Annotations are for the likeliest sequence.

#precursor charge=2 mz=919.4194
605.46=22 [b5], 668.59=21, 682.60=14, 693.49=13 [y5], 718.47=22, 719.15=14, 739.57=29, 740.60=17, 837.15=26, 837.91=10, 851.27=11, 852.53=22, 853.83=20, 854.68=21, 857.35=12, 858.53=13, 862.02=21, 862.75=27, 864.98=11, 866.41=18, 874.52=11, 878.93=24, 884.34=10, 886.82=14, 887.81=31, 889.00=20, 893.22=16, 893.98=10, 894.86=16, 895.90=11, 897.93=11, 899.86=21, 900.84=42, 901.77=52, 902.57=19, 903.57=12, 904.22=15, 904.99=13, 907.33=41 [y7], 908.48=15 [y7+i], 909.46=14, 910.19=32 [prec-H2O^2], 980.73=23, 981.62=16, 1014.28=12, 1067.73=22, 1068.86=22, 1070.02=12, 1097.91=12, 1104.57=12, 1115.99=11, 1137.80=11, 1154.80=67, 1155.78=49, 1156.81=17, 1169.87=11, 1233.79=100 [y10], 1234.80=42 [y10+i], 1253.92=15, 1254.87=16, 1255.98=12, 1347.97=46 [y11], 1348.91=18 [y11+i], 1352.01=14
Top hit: TM(ox)EINPDNTIM(ox)EELR - 0.90
Formula: C74H124N20O30S2
Calculated monoisotopic mass: 1836.8234 Da
Error: +0.5 ppm
Bonds covered: 4 of 14
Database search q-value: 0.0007
Protein match: Histidine kinase/HSP90-like ATPase domain-containing protein (SELMODRAFT_151384, D8RZV0)
Location: 608-622
Neutral mass: 1836.824 Da
Residues the ladder does not order: T1-I4, P6-N8, T9-I10, M11-R15

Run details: Origin (species): Selaginella moellendorffii. Sample conditions: run type: fraction series; material: green tissue; extract: native protein extract, size exclusion chromatography; fraction: SEC fraction 20. Protein digestion was performed with trypsin. Spectra from Orbitrap Fusion Lumos. Low-resolution MS/MS; allow 0.5 m/z on fragment masses.